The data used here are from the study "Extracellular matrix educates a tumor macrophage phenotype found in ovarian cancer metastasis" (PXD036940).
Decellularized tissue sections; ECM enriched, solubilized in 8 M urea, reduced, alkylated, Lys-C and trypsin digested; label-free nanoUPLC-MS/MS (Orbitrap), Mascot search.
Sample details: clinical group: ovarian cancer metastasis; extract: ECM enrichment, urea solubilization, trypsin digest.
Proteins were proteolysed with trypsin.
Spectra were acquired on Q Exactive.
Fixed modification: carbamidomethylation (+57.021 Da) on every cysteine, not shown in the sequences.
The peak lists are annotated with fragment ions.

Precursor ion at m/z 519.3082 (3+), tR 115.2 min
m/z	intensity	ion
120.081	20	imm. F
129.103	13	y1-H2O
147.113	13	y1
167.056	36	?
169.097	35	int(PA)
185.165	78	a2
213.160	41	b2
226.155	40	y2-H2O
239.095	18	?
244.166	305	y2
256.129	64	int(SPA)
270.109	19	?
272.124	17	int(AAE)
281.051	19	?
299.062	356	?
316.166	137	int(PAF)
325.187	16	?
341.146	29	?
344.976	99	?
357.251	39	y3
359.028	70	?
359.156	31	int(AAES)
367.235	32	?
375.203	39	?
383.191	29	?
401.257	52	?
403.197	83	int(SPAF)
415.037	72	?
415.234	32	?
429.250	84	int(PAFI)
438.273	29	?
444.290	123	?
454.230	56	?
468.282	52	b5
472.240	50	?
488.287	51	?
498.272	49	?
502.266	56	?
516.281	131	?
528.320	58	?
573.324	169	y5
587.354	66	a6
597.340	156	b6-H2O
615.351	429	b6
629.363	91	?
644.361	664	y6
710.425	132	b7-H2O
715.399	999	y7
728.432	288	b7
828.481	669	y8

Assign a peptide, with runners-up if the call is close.
VLSPAFILAAESLPK, 0.99

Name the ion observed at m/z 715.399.
The peak at m/z 715.399 is the ion y7, which here means the last 7 residues (AAESLPK), charge 1+.